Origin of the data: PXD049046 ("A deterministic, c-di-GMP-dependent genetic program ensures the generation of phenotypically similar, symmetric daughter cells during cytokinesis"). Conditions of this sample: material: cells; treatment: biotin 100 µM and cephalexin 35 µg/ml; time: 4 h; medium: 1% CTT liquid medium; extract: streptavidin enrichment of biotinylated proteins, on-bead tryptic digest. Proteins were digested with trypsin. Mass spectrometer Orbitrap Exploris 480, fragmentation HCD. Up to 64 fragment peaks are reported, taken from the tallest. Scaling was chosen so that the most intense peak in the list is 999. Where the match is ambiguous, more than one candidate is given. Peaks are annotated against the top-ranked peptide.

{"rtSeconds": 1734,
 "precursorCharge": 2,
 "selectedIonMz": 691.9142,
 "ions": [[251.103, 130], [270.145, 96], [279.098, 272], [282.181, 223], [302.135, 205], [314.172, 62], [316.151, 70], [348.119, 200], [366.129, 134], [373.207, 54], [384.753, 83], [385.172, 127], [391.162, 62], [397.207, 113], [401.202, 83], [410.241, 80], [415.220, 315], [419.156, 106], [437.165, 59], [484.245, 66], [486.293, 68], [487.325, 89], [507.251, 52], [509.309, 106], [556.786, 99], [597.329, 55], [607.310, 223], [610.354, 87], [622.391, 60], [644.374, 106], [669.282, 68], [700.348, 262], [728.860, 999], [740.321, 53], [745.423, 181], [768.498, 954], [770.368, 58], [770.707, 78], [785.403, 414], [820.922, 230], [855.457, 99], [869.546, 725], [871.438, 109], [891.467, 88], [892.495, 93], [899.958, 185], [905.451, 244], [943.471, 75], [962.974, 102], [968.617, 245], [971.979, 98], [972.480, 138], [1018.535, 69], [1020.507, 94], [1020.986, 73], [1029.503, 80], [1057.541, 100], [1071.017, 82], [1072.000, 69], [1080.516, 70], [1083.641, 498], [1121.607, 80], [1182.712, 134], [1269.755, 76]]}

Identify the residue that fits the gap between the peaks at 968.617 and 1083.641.
The two peaks differ by 115.024; this matches aspartate (D), residue mass 115.027.

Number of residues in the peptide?
13 residues.

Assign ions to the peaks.
| m/z | ion |
|---|---|
| 487.325 | y4 |
| 768.498 | y7 |
| 384.753 | y7^2 |
| 869.546 | y8 |
| 968.617 | y9 |
| 1083.641 | y10 |
| 1182.712 | y11 |
| 1269.755 | y12 |
| 415.220 | b4 |
| 282.181 | b3-H2O |
| 397.207 | b4-H2O |
| 597.329 | b6-H2O |
| 270.145 | internal TPA |
| 302.135 | internal SVD |
| 314.172 | internal VDV |
| 316.151 | internal DVT |
| 401.202 | internal SVDV |
| 410.241 | internal PAIQ |
| 509.309 | internal PAIQV |
| 622.391 | internal PAIQVL |

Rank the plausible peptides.
LSVDVTPAIQVLK [99%]
Another precursor seems to contribute: GKVVDGDAIMAIC[Carbamidomethyl]TGELVAR [z=3] - y6 644.374, y7 745.423, b9 855.457, y8 905.451, y9 1018.535, b11 1057.541